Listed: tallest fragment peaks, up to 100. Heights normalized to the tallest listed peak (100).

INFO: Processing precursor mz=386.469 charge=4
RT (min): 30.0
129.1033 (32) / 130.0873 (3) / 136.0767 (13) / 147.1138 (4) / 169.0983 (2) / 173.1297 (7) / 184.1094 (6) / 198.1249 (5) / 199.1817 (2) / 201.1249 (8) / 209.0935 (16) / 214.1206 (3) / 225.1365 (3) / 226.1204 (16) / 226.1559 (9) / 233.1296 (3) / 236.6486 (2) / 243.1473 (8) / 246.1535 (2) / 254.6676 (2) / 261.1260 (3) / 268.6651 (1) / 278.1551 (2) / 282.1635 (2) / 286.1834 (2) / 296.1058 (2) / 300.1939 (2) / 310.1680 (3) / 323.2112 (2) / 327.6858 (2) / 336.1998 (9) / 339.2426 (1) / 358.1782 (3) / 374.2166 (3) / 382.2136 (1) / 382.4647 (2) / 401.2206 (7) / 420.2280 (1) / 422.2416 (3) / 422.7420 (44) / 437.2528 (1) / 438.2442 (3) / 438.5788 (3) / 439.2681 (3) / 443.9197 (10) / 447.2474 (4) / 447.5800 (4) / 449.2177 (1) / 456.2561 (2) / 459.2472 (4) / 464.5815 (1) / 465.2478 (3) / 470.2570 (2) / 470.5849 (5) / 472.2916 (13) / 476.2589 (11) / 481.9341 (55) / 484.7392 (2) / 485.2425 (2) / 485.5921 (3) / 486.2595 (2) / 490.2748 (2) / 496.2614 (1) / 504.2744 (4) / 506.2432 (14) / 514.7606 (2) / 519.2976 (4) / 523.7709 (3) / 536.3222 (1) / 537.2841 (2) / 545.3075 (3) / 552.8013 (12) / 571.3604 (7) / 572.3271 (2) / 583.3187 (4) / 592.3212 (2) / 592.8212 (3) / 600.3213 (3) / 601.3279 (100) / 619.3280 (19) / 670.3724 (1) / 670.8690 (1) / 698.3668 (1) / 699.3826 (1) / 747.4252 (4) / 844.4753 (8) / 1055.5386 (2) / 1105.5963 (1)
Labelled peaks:
y1 147.1138
y2 278.1551
y4 449.2177
y5 506.2432
y6 619.3280
y6++ 310.1680
y7 747.4252
y7++ 374.2166
y8 844.4753
y8++ 422.7420
y8+++ 282.1635
y9++ 504.2744
y10++ 552.8013
y11++ 601.3279
y11+++ 401.2206
y12+++ 443.9197
y13+++ 481.9341
b2 214.1206
b4 439.2681
b5 536.3222
b5++ 268.6651
b6 699.3826
y1-H2O 129.1033
y1-NH3 130.0873
y2-NH3 261.1260
b4-NH3 422.2416
b5-NH3 519.2976
precursor-NH3++++ 382.2136
int KP 226.1559
int NK 243.1473
int KPP 323.2112
int PKL 339.2426
int PPY 358.1782
int NKPP 437.2528
Y immonium 136.0767
precursor-NH3++++ isotope 382.4647
Possible peptides:
#1 VNKPPYPKLGGNMK (0.99)
Protein match: Plastin-2 (LCP1, P13796)
Residues: 442-455
Measured neutral mass: 1541.847 Da
Order not fixed by the main ion series: G11-N12

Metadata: Organism(s): Homo sapiens. The digest was prepared with trypsin. Ions fragmented via HCD.